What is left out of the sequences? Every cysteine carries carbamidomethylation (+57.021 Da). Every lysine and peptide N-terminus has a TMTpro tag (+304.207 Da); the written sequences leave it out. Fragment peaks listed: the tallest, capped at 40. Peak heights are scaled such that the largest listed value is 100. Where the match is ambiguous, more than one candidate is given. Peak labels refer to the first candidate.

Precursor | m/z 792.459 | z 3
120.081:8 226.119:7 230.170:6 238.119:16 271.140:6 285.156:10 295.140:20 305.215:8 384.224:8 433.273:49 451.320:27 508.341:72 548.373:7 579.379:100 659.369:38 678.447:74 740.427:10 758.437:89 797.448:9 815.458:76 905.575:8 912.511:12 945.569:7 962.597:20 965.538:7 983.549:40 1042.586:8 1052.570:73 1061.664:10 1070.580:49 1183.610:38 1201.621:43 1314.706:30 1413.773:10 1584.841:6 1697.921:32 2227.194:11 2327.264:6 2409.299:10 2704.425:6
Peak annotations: {"int(GPA)": 226.12, "int(VGN)": 271.14, "int(GNL)": 285.16, "intact tag": 305.22, "int(IVGN)": 384.22, "b1": 433.27, "y1": 451.32, "y2": 508.34, "y3": 579.38, "b3": 659.37, "y4": 678.45, "b4-H2O": 740.43, "b4": 758.44, "b5-H2O": 797.45, "b5": 815.46, "y6": 905.58, "b6": 912.51, "y7-NH3": 945.57, "y7": 962.60, "b7-H2O": 965.54, "b7": 983.55, "a8": 1042.59, "b8-H2O": 1052.57, "y8": 1061.66, "b8": 1070.58, "b9-H2O": 1183.61, "b9": 1201.62, "b10": 1314.71, "b11": 1413.77, "b13": 1584.84, "b14": 1697.92}
Candidates:
1. QPEVGPASMIVGNLVAGK | almost certain, 99%
Modified residues: only the fixed ones
Cleavages seen: 16 of 17
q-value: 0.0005
Precursor neutral mass: 2374.355 Da

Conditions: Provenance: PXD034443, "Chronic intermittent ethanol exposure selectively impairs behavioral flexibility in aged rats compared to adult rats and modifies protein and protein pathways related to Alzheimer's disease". Biological source: Rattus norvegicus. Sample conditions: material: hippocampus; time: aged (70 weeks old at start); tmt mix: ethanol gavage and water gavage rats; fraction: 13. The digest was prepared with trypsin. The spectra were recorded on Q Exactive HF.